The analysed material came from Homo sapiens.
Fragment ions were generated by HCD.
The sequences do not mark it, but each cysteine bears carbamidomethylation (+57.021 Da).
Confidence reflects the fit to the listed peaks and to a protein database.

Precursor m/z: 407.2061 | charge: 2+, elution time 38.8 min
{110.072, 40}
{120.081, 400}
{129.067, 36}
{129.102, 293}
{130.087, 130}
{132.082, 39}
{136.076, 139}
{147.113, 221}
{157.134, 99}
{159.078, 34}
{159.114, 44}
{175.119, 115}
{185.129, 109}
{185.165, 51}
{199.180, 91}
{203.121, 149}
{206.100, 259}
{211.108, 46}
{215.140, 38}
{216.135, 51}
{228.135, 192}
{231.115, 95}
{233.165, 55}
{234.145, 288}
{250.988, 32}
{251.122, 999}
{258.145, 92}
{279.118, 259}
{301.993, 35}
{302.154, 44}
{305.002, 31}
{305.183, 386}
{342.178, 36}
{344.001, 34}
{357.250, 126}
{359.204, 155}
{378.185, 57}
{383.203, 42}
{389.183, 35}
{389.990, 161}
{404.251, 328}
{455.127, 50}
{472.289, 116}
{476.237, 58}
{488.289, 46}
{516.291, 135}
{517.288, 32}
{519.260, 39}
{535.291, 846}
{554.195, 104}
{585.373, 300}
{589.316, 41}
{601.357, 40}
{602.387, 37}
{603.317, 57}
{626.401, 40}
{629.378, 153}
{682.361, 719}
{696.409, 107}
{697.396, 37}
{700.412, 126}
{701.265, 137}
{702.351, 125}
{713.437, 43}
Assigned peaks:
147.113,y_1 +K
234.145,y_2 +S
305.183,y_3 +A
404.251,y_4 +V
535.291,y_5 +M
682.361,y_6 +F
279.118,b_2 +MF
129.102,y_1-H2O
130.087,y_1-NH3
216.135,y_2-H2O
251.122,a_2
159.078,int(AS)
203.121,int(MV-CO)
231.115,int(MV)
258.145,int(VAS)
302.154,int(MVA)
378.185,int(FMV)
389.183,int(MVAS)
120.081,immonium F
Peptide: MFMVASK, 99%
Modified residues: none
Formula: C36H60N8O9S2
Theoretical neutral mass: 812.3925 Da
Precursor error: +6.4 ppm
Explained intensity: 59%
Backbone bonds with an ion: 6 of 6
Protein: Carbohydrate sulfotransferase 10 (CHST10, O43529)
Location: 17-23
Measured neutral mass: 812.398 Da
Order not shown by the fragments: none